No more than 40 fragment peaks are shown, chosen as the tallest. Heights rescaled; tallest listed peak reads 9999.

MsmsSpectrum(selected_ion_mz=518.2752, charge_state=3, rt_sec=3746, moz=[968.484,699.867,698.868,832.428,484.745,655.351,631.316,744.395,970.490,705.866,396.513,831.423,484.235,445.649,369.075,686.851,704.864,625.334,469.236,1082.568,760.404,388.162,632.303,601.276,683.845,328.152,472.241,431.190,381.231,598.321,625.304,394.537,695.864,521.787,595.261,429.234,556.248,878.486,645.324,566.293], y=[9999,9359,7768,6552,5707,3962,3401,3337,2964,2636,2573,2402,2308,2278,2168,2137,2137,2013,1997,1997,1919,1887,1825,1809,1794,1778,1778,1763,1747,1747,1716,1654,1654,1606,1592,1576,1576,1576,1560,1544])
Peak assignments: 484.24 y4; 631.32 y5; 744.40 y6; 831.42 y7; 968.48 y8; 484.75 y8^2; 655.35 y11^2; 698.87 y12^2; 472.24 b4; 429.23 internal SDIL
Rank 1: [Carbamidomethyl]-VSDILHSIFSSYK (prob. 0.85); alternatively anything else (prob. 0.15)
Explained intensity: 38%; Cleavages seen: 8 of 12; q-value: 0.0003; Protein: Importin-5 (IPO5, O00410)

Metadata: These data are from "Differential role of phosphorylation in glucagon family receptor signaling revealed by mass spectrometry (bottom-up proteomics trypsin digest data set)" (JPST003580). Organism: Homo sapiens. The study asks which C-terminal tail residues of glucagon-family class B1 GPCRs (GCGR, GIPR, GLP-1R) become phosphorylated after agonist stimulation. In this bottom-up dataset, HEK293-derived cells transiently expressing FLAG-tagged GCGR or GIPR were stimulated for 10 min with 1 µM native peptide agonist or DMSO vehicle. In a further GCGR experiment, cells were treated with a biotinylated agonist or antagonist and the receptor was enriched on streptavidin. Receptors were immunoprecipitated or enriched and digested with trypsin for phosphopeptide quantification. Sample details: strain: FreeStyle 293-F; material: cells; treatment: glucagon (1-29); dose: 1 µM; time: 10 min. For digestion, trypsin was used.